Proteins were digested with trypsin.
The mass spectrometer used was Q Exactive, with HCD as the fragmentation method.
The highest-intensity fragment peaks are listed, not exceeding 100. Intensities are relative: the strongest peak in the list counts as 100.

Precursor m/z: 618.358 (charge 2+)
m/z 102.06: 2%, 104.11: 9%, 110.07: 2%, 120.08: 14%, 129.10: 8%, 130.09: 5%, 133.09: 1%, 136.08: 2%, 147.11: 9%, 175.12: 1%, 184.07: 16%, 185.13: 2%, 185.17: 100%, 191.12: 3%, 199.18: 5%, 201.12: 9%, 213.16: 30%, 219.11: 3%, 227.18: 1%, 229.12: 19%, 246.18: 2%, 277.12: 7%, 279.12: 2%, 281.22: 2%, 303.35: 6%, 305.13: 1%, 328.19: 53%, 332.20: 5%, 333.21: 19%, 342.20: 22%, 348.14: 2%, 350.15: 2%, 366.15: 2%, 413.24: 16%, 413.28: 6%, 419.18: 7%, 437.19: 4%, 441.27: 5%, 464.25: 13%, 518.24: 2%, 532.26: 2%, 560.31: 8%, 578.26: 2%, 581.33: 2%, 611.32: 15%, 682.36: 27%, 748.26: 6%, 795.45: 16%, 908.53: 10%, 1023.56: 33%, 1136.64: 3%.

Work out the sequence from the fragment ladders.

The precursor ion at m/z 618.358 carries charge 2+, so its neutral mass is 1234.701 Da.

y series from the C-terminal end, starting value H2O + H+ (19.018):
y1 147.11: +128.09 = K
y2 246.18: +99.07 = V
y3 333.21: +87.03 = S
y4 464.25: +131.04 = M
y5 611.32: +147.07 = F
y6 682.36: +71.04 = A
y7 795.45: +113.09 = L/I
y8 908.53: +113.08 = L/I
y9 1023.56: +115.03 = D
y10 1136.64: +113.08 = L/I
MH+ - last y ion: 99.07 = V

For the b series, read from the N-terminus and start from a proton (1.007):
b2 213.16: +212.15 = possibly L/I + V (order not shown)
b3 328.19: +115.03 = D
b4 441.27: +113.08 = L/I

The peptide in the match is VIDLIAFMSVK, at 1234.700 Da by calculation. Telling L from I takes more than these masses.

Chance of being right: 99%
Labelled peaks: {"Imm-F": 120.08, "y1-H2O": 129.10, "y1-NH3": 130.09, "y1": 147.11, "int IA": 185.13, "a2": 185.17, "int AF-CO": 191.12, "int LI-CO": 199.18, "int ID-CO": 201.12, "b2": 213.16, "int AF": 219.11, "int LI": 227.18, "int ID": 229.12, "y2": 246.18, "int FM": 279.12, "b3": 328.19, "int IAF": 332.20, "y3": 333.21, "int IDL": 342.20, "int FMS-H2O": 348.14, "int AFM": 350.15, "int FMS": 366.15, "int DLIA": 413.24, "a4": 413.28, "int AFMS": 437.19, "b4": 441.27, "y4": 464.25, "y10-NH3^2": 560.31, "y5": 611.32, "y6": 682.36, "y7": 795.45, "y8": 908.53, "y9": 1023.56, "y10": 1136.64}